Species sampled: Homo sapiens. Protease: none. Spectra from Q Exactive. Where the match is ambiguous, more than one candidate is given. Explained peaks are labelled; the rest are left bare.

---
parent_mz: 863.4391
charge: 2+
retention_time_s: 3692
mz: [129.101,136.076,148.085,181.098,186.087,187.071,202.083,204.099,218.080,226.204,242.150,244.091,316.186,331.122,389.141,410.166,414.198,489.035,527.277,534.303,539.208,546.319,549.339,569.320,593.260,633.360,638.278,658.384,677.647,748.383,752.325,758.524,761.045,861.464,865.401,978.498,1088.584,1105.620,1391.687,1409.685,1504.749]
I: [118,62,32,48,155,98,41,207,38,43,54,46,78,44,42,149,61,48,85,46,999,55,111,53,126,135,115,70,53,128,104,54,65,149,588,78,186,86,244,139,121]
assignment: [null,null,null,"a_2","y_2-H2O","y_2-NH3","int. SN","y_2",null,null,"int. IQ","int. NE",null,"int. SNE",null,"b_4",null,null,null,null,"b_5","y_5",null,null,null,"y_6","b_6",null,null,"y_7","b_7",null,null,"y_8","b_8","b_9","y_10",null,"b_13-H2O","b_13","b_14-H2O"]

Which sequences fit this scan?
[Gln->pyro-Glu]-QPSNEVNLLDSKTIQG (99%)

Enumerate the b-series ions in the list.
b4, b5, b6, b7, b8, b9 and b13.

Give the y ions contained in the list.
y2, y5, y6, y7, y8 and y10.